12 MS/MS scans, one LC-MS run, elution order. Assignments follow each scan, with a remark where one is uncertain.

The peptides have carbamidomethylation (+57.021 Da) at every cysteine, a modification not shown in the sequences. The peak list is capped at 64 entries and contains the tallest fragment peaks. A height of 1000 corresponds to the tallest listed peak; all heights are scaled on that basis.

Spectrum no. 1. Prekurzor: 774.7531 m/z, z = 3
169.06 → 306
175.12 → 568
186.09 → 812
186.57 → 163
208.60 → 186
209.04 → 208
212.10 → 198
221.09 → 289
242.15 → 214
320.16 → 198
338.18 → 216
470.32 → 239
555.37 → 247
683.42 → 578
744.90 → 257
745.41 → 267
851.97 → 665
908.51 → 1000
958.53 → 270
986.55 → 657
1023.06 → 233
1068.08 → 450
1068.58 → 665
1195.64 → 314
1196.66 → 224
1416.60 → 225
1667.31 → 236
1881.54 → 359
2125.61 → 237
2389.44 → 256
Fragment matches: 169.06 b2-NH3+, 175.12 y1+, 186.09 b2+, 221.09 internal-YG, 320.16 internal-YGV, 555.37 y5+, 683.42 y6+, 744.90 y13++, 745.41 y13++ iso1, 851.97 y15++, 908.51 y16++, 986.55 y18++, 1068.08 y19++, 1068.58 y19++ iso1, 1195.64 y11+
Possible sequences:
#1 GQYGVLTLHRPSNVDQPAVLR selected as M+2 | 0.90
Monoisotopic mass: 2319.2448 Da | Explained intensity: 68% | Bonds covered: 9 of 20 | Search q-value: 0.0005 | Stretches of unproven order: G1-Q2, G4-V5, T7-L8, H9-R10, P11-D15, P17-L20

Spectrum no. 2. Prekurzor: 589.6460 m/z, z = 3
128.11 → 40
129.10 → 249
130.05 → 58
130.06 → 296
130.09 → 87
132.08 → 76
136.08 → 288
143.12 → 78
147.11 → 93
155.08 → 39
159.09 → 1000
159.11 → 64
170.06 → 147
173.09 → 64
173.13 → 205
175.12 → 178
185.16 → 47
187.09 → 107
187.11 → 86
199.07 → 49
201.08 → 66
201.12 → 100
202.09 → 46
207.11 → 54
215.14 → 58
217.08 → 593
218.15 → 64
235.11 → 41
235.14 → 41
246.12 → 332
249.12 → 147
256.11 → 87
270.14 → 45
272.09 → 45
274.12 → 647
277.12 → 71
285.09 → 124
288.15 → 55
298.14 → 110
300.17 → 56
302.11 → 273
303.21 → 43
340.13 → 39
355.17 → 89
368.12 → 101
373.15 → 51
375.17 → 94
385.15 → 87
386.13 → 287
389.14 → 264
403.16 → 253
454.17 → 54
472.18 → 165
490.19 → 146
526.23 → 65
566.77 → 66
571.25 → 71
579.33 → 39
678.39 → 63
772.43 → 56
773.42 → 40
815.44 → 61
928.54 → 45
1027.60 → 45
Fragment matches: 136.08 immonium Y, 175.12 y1+, 249.12 a2+, 277.12 b2+, 303.21 y2+, 579.33 y4+, 678.39 y5+, 815.44 y6+, 928.54 y7+, 1027.60 y8+
Possible sequences:
#1 FEEAVYVLHVFEKR selected as M+1 | 0.90
Monoisotopic mass: 1764.9199 Da | Explained intensity: 12% | Bonds covered: 8 of 13 | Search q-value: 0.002 | Stretches of unproven order: F1-E2, E3-Y6, F11-E12

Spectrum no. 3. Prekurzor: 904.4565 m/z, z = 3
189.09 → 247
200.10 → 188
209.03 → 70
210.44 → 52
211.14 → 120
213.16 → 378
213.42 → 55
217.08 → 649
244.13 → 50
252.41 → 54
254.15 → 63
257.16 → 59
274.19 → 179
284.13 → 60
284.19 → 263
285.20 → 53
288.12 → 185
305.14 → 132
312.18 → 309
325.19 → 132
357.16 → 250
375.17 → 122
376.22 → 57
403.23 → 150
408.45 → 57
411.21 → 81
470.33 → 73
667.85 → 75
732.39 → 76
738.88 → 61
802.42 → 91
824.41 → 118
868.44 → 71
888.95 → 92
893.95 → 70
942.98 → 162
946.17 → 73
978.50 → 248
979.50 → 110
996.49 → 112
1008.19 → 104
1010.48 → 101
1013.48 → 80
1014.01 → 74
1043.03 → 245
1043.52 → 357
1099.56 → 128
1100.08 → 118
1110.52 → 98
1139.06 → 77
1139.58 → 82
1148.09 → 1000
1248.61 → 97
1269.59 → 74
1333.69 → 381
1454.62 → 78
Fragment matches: 189.09 a2+, 200.10 internal-AQ, 211.14 internal-PI, 213.16 internal-VL, 217.08 b2+, 257.16 y2-NH3+, 274.19 y2+, 284.19 internal-VLA, 288.12 b3+, 403.23 y3+, 942.98 y16++, 978.50 y17++, 996.49 b18-NH3++, 1043.03 y18++, 1043.52 y18++ iso1, 1099.56 y19++, 1139.58 y20-NH3++, 1148.09 y20++, 1248.61 y11+
Possible sequences:
#1 SEAQPIEAVFRPHCTVSVLADEVR selected as M+1 | 0.90
Monoisotopic mass: 2709.3544 Da | Explained intensity: 57% | Bonds covered: 10 of 23 | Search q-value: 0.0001 | Stretches of unproven order: S1-E2, V9-H13, C14-D21, V23-R24

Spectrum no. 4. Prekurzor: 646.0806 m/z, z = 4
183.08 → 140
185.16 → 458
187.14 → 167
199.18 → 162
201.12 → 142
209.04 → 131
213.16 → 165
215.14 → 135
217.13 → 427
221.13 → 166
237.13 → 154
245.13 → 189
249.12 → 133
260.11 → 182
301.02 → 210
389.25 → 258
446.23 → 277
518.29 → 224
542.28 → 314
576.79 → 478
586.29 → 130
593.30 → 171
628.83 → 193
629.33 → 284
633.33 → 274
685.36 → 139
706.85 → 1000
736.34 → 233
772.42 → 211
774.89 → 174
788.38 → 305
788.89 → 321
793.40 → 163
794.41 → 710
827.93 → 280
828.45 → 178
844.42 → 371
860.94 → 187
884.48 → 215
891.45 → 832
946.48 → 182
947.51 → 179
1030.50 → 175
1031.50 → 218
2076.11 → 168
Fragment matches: 187.14 internal-TI-CO, 201.12 internal-SL, 215.14 internal-TI, 217.13 internal-PF-CO, 221.13 a2+, 237.13 internal-VH, 245.13 internal-PF, 249.12 b2+, 389.25 y3+, 446.23 y7++, 518.29 y4+, 542.28 b9++, 576.79 b10-H2O++, 629.33 y5-H2O+, 633.33 b11-H2O++, 706.85 b12++, 736.34 b6+, 788.38 b13++, 788.89 b13++ iso1, 794.41 y6+, 891.45 y7+, 946.48 b8+, 1031.50 b17++
Possible sequences:
#1 TFVHHNPLHSLEYLPFEETIR selected as M+2 | 0.99
Monoisotopic mass: 2578.2969 Da | Explained intensity: 63% | Bonds covered: 10 of 20 | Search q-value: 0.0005 | Stretches of unproven order: T1-F2, V3-N6, P7-L8, S10-E12, F16-E17, T19-R21

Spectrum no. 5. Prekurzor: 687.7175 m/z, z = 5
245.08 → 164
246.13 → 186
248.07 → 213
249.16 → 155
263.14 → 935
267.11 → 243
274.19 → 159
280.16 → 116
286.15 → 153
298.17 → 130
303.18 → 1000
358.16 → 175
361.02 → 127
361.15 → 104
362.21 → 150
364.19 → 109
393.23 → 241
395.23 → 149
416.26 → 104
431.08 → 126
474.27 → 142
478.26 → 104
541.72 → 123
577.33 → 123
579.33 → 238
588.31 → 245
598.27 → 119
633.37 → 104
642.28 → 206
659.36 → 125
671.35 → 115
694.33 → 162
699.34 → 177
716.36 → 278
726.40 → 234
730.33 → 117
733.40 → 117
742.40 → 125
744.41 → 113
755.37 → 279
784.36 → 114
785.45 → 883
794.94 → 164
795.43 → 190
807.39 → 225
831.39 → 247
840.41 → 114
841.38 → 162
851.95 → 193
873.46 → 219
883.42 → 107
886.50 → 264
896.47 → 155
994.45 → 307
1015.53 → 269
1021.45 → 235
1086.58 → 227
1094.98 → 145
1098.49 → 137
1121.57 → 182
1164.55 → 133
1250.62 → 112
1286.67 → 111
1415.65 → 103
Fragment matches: 286.15 y2-NH3+, 303.18 y2+, 361.15 internal-SCL, 588.31 y5+, 642.28 b5+, 699.34 y6-NH3+, 716.36 y6+, 730.33 y19+++, 755.37 b6+, 831.39 y7+, 841.38 y15++, 883.42 b7+, 994.45 y8+, 1021.45 y18++, 1094.98 y19++, 1164.55 y10+, 1415.65 y13+
Possible sequences:
#1 VFEHELQSCLFSCIHEGGHGLYDQGLDQR selected as M+3 | 0.90
Monoisotopic mass: 3430.5459 Da | Explained intensity: 31% | Bonds covered: 13 of 28 | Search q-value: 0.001 | Stretches of unproven order: V1-E5, S8-L10, S12-I14, H15-E16, G17-H19, G20-L21, G25-D27, Q28-R29

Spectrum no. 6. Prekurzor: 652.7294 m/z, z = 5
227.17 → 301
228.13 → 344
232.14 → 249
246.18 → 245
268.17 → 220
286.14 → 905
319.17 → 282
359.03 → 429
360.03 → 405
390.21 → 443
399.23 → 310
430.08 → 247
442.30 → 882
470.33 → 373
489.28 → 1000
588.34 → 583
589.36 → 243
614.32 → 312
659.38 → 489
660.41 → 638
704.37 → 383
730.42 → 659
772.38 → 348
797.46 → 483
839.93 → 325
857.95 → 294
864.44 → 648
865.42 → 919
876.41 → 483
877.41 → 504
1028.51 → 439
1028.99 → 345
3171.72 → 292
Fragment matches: 246.18 y2+, 286.14 b3+, 399.23 y7++, 442.30 y4+, 660.41 y6+, 797.46 y7+, 839.93 y14++, 1028.51 y17++
Possible sequences:
#1 LGDLPDHAVAITFDDGYRDNYLHAFPVVK selected as M+1 | 0.90
Monoisotopic mass: 3257.6146 Da | Explained intensity: 28% | Bonds covered: 7 of 28 | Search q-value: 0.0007 | Stretches of unproven order: L1-D3, L4-T12, F13-D15, G16-L22, A24-F25, P26-V27, V28-K29

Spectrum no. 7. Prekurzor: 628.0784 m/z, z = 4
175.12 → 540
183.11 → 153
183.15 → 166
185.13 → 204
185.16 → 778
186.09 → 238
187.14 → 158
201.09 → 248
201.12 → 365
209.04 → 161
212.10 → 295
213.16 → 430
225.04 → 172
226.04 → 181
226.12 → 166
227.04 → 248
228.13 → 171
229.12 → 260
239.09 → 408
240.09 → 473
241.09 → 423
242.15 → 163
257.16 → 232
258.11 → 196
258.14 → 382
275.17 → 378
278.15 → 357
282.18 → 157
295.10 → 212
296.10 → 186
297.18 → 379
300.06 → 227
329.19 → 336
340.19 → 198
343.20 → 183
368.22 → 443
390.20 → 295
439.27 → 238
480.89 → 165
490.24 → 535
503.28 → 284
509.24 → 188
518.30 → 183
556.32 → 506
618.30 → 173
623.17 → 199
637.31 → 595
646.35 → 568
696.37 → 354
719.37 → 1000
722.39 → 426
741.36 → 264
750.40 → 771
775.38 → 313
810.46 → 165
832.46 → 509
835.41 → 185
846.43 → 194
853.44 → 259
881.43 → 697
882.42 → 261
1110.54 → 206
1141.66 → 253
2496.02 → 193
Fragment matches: 257.16 y2-H2O+, 258.14 y2-NH3+, 275.17 y2+, 390.20 y3+, 439.27 internal-PNKV, 490.24 b4+, 503.28 y4+, 618.30 y5+, 637.31 b5+, 696.37 internal-PNKVEQ, 750.40 b6+, 853.44 a7+, 881.43 b7+
Possible sequences:
#1 RFGEFLMPNKVEQLVTDLDQK selected as M+2 | 0.90
Monoisotopic mass: 2506.2890 Da | Explained intensity: 26% | Bonds covered: 8 of 20 | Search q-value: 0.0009 | Stretches of unproven order: R1-E4, P8-T16, Q20-K21

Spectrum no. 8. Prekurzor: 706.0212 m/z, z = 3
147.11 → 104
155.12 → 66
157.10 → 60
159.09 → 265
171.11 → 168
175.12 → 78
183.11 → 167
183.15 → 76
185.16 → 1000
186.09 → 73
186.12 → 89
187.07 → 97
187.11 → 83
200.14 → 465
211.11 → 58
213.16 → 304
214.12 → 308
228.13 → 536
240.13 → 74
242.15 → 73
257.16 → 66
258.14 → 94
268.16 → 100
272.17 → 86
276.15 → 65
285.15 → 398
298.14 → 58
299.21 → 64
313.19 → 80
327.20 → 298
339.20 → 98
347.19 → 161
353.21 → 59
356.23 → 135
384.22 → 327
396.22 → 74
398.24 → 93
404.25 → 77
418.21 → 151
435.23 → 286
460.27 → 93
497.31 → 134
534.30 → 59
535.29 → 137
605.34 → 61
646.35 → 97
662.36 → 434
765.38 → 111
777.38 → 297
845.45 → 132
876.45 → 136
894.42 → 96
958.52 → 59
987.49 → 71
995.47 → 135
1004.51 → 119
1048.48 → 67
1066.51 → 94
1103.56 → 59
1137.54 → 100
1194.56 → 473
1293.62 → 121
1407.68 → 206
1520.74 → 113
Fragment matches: 147.11 y1+, 159.09 immonium W, 171.11 b2+, 258.14 y2-H2O+, 276.15 y2+, 347.19 y3+, 460.27 y4+, 646.35 y5+, 845.45 y7+
Possible sequences:
#1 LGEESQSLQ(deam)GQLAQWIAEK | 0.40
#2 LGEESQ(deam)SLQGQLAQWIAEK | 0.25
#3 LGEESQSLQGQ(deam)LAQWIAEK | 0.20
#4 LGEESQSLQGQLAQWIAEK selected as M+1 | 0.05
The extra dalton could be deamidation or an isotope peak.

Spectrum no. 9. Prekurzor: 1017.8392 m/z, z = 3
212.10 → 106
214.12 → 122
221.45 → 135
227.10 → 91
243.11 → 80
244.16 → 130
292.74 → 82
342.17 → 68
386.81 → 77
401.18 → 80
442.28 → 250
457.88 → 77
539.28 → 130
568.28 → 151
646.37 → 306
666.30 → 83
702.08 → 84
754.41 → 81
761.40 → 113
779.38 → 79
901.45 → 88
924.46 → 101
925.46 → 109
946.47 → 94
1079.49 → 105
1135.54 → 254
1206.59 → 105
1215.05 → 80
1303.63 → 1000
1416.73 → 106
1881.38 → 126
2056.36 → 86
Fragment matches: 212.10 internal-PN, 214.12 internal-VN, 243.11 internal-NQ, 342.17 internal-VNQ, 442.28 y4+, 539.28 b5-NH3+, 568.28 y10++, 646.37 y6+, 761.40 y7+, 924.46 y8+, 925.46 y8+ iso1, 946.47 b8-NH3+, 1135.54 y10+, 1206.59 y11+, 1303.63 y12+, 1416.73 y13+
Possible sequences:
#1 ITVNQPFYSENVNQLPAPNYDGFPLGR selected as M+1 | 0.85
Monoisotopic mass: 3049.4934 Da | Explained intensity: 68% | Bonds covered: 8 of 26 | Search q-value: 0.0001 | Stretches of unproven order: I1-Q14, P18-N19, G22-F23, P24-R27

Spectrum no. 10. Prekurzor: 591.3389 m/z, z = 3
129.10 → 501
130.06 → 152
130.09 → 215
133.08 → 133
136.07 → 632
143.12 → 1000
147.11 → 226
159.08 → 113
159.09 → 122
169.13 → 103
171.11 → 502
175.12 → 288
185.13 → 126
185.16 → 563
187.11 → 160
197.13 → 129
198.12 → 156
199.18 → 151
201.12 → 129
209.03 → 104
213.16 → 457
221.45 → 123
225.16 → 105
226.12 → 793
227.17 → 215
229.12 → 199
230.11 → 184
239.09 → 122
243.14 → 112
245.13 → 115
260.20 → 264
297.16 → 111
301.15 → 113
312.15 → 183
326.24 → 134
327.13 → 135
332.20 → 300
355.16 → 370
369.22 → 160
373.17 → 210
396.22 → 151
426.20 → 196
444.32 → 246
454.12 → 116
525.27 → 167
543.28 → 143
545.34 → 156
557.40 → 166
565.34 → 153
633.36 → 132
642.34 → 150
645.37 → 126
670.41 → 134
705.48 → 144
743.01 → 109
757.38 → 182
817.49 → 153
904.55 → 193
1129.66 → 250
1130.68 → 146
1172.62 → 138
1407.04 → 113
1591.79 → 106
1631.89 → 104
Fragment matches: 129.10 y1-H2O+, 130.09 y1-NH3+, 143.12 a2+, 147.11 y1+, 171.11 b2+, 260.20 y2+, 297.16 b4-H2O+, 332.20 internal-AFL, 355.16 internal-PQE, 373.17 internal-GSVE, 396.22 b5-H2O+, 426.20 internal-PQEA, 444.32 y4+, 525.27 b6-H2O+, 543.28 b6+, 557.40 y5+, 565.34 y10++, 642.34 b7+, 904.55 y8+, 1129.66 y10+
Possible sequences:
#1 AVGSVEVPQEAFLAILK selected as M+1 | 0.99
Monoisotopic mass: 1769.9927 Da | Explained intensity: 41% | Bonds covered: 8 of 16 | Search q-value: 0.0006 | Stretches of unproven order: A1-V2, G3-E6, P8-Q9, E10-F12, A14-I15

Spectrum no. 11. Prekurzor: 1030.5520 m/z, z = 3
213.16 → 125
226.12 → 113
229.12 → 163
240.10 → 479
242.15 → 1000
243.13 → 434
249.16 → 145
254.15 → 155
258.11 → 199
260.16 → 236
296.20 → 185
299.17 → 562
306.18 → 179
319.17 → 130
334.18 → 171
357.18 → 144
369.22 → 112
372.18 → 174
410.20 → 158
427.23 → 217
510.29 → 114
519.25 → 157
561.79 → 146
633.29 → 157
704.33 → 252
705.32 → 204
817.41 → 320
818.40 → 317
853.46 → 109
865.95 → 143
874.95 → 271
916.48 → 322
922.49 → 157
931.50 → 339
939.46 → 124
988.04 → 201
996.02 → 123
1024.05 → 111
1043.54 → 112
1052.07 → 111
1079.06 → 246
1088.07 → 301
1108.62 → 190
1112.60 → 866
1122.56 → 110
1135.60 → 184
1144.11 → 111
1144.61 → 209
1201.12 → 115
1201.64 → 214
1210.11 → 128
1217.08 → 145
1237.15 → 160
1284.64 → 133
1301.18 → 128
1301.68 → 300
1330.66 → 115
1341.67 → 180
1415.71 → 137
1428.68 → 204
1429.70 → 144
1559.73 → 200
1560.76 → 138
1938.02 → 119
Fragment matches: 226.12 internal-PAG, 242.15 y2-H2O+, 243.13 y2-NH3+, 260.16 y2+, 299.17 b3+, 357.18 internal-VEQ, 372.18 y3-NH3+, 410.20 b4-NH3+, 427.23 b4+, 1079.06 b21-H2O++, 1088.07 b21++, 1135.60 y10-NH3+, 1144.61 b22++, 1301.18 b25++, 1301.68 b25++ iso1
Possible sequences:
#1 GQLQIAEIVRPQPAGASGYHTIIAEVEQI selected as M+1 | 0.60

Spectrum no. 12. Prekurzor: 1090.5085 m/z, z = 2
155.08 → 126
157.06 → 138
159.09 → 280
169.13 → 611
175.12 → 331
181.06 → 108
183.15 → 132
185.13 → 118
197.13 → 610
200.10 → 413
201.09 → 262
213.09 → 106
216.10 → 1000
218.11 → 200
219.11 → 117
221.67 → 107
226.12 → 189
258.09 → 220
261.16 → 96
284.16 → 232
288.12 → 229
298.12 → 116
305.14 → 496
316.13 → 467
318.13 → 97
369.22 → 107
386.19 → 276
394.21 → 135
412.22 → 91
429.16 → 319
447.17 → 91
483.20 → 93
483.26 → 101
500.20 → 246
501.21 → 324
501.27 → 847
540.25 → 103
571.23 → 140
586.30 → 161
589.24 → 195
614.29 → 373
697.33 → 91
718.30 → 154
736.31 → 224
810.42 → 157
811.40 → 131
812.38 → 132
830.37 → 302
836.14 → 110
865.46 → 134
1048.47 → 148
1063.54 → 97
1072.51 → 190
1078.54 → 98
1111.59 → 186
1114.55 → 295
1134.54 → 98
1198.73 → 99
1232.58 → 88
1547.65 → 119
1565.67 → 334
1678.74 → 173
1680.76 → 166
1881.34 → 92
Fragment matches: 159.09 immonium W, 200.10 y2-H2O+, 201.09 y2-NH3+, 218.11 y2+, 284.16 internal-PVS, 288.12 y3-NH3+, 298.12 b2-H2O+, 305.14 y3+, 316.13 b2+, 386.19 internal-PCK, 412.22 internal-PVSQ, 429.16 b3-H2O+, 447.17 b3+, 483.26 y5-H2O+, 500.20 b4-H2O+, 501.21 internal-DPCK, 501.27 y5+, 571.23 b5-H2O+, 589.24 b5+, 718.30 b6-H2O+, 736.31 b6+, 1114.55 y10+, 1547.65 b13-H2O+, 1565.67 b13+, 1678.74 b14+
Possible sequences:
#1 EWMAAFLTDPCKDIPVSQA selected as M+1 | 0.99
Monoisotopic mass: 2178.0126 Da | Explained intensity: 47% | Bonds covered: 9 of 18 | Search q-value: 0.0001 | Stretches of unproven order: E1-W2, L7-D9, P10-D13, P15-V16, Q18-A19

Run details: Sample: Nitrospira moscoviensis. Sample details: run type: fraction series; strain: M-1; genome: NZ_CP011801.1; material: cells; medium: NOB mineral salts medium with nitrite; setting: membrane bioreactor, steady state; extract: soluble protein fraction, high pH reversed-phase fractionated; fraction: high pH fraction 6. The proteins had been digested by trypsin. MS/MS acquired on Q Exactive.